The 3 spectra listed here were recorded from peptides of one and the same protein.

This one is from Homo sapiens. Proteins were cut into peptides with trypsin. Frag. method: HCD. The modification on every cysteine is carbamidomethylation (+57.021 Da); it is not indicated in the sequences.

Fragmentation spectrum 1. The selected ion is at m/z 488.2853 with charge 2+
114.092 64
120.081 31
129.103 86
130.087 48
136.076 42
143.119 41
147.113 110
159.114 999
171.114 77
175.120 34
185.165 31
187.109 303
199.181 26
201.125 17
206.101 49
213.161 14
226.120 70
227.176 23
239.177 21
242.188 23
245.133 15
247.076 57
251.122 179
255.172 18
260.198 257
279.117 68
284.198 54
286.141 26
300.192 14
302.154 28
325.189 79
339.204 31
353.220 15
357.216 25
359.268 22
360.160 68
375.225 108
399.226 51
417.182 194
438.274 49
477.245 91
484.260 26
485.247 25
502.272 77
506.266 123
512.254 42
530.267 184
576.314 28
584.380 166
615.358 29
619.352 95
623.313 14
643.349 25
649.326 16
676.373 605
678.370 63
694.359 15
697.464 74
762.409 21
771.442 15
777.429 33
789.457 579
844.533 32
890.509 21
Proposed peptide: SVIGLMDIK (firm, 99%)
Explained peaks:
| m/z | ion |
|---|---|
| 129.103 | y1-H2O |
| 130.087 | y1-NH3 |
| 143.119 | internal IG-CO |
| 147.113 | y1 |
| 159.114 | a2 |
| 171.114 | internal IG |
| 185.165 | internal VI-CO |
| 187.109 | b2 |
| 213.161 | internal VI |
| 242.188 | y2-H2O |
| 245.133 | internal LM |
| 247.076 | internal MD |
| 260.198 | y2 |
| 284.198 | internal IGL |
| 300.192 | b3 |
| 302.154 | internal GLM |
| 339.204 | b4-H2O |
| 357.216 | b4 |
| 360.160 | internal LMD |
| 375.225 | y3 |
| 417.182 | internal GLMD |
| 506.266 | y4 |
| 619.352 | y5 |
| 676.373 | y6 |
| 771.442 | y7-H2O |
| 789.457 | y7 |

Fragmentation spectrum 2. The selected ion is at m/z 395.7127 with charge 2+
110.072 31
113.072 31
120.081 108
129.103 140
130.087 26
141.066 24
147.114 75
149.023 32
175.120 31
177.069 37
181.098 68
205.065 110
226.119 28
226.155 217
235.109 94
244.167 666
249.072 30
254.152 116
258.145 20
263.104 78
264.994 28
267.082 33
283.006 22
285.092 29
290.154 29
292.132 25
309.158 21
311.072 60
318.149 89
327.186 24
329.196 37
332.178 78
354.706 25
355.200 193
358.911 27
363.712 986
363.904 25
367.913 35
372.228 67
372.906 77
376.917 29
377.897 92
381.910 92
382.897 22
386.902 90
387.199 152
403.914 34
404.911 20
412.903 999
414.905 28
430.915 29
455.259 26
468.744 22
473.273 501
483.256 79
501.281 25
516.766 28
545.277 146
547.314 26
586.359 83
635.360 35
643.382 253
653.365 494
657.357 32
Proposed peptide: M(+15.99)GLTQPK (firm, 99%)
Explained peaks:
| m/z | ion |
|---|---|
| 129.103 | y1-H2O |
| 130.087 | y1-NH3 |
| 141.066 | b2-CH4SO |
| 147.114 | y1 |
| 177.069 | a2 |
| 205.065 | b2 |
| 226.155 | y2-H2O |
| 244.167 | y2 |
| 254.152 | b3-CH4SO |
| 290.154 | a3 |
| 318.149 | b3 |
| 355.200 | y3-NH3 |
| 363.712 | parent-CH4SO^2+ |
| 372.228 | y3 |
| 387.199 | parent-NH3^2+ |
| 455.259 | y4-H2O |
| 473.273 | y4 |
| 483.256 | b5-CH4SO |
| 586.359 | y5 |
| 643.382 | y6 |

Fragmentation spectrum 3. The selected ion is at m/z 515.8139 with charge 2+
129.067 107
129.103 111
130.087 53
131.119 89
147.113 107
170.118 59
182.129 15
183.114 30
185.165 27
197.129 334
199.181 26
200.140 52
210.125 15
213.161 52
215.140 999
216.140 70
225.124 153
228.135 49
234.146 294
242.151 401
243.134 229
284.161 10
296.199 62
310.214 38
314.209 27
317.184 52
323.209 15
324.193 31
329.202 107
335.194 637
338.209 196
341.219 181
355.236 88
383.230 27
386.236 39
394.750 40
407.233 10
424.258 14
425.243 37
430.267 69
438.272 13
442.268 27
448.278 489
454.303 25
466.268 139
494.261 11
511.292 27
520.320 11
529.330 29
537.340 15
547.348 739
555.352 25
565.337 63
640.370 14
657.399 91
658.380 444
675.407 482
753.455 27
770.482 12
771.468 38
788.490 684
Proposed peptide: EILQVITSK (firm, 99%)
Explained peaks:
| m/z | ion |
|---|---|
| 129.103 | y1-H2O |
| 130.087 | y1-NH3 |
| 147.113 | y1 |
| 185.165 | internal VI-CO |
| 200.140 | internal QV-CO |
| 213.161 | internal VI |
| 215.140 | a2 |
| 225.124 | b2-H2O |
| 228.135 | internal QV |
| 234.146 | y2 |
| 242.151 | internal LQ |
| 243.134 | b2 |
| 296.199 | internal VIT-H2O |
| 314.209 | internal VIT |
| 317.184 | y3-H2O |
| 329.202 | y6-H2O^2+ |
| 335.194 | y3 |
| 338.209 | y6^2+ |
| 341.219 | internal LQV |
| 355.236 | internal ILQ |
| 386.236 | y7-NH3^2+ |
| 394.750 | y7^2+ |
| 430.267 | y4-H2O |
| 442.268 | internal QVIT |
| 448.278 | y4 |
| 454.303 | internal ILQV |
| 466.268 | b4-H2O |
| 547.348 | y5 |
| 565.337 | b5-H2O |
| 657.399 | y6-H2O |
| 658.380 | y6-NH3 |
| 675.407 | y6 |
| 770.482 | y7-H2O |
| 771.468 | y7-NH3 |
| 788.490 | y7 |

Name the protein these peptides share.
ATPase family gene 2 protein homolog B (AFG2B, Q9BVQ7).

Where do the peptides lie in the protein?
EILQVITSK (376-384), SVIGLMDIK (451-459), MGLTQPK (493-499).

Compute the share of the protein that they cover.
25 of 753 residues; coverage 3%.